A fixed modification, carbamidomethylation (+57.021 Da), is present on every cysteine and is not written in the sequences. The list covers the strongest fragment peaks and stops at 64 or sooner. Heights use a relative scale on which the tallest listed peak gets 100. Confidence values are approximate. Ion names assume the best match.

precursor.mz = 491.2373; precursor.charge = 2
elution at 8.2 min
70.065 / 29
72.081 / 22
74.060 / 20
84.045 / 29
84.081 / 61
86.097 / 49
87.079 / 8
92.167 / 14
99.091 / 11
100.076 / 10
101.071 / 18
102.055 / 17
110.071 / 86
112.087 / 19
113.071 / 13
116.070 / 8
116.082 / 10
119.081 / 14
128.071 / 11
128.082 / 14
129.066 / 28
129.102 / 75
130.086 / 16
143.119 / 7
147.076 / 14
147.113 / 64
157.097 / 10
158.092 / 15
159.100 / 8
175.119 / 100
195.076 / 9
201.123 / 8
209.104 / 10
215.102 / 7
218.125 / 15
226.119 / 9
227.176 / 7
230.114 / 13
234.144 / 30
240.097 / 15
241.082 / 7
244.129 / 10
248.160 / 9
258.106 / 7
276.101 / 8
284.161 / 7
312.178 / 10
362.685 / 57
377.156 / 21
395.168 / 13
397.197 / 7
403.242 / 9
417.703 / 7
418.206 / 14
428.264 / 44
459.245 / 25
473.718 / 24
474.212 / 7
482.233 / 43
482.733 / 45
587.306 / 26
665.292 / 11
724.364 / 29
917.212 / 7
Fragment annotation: 175.12 y1 +R; 312.18 y2 +H; 459.25 y3 +F; 587.31 y4 +Q; 724.36 y5 +H; 362.69 y5++; 258.11 b2 +EQ; 395.17 b3 +H; 158.09 y1-NH3; 418.21 y6-NH3++; 240.10 b2-H2O; 241.08 b2-NH3; 377.16 b3-H2O; 102.06 a1; 230.11 a2; 482.23 precursor-H2O++; 84.05 Imm-E-H2O; 101.07 Imm-Q; 110.07 Imm-H; 112.09 Imm-R-NH3; 482.73 precursor-H2O++ isotope
Sequences that fit:
* EQHQFHR (99%)
PTMs: none
Mass error: +2.4 ppm
Backbone bonds with an ion: 5 of 6
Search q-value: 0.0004
From protein: Spectrin beta chain (Sptbn2, Q68FG2)
Organism: Mus musculus
Measured neutral mass: 980.460 Da
Order not shown by the fragments: E1-Q2

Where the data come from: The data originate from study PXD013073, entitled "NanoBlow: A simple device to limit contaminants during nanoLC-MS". The sample was taken from Mus musculus. Enzyme: trypsin. Instrument used: Q Exactive. Fragmentation used: HCD.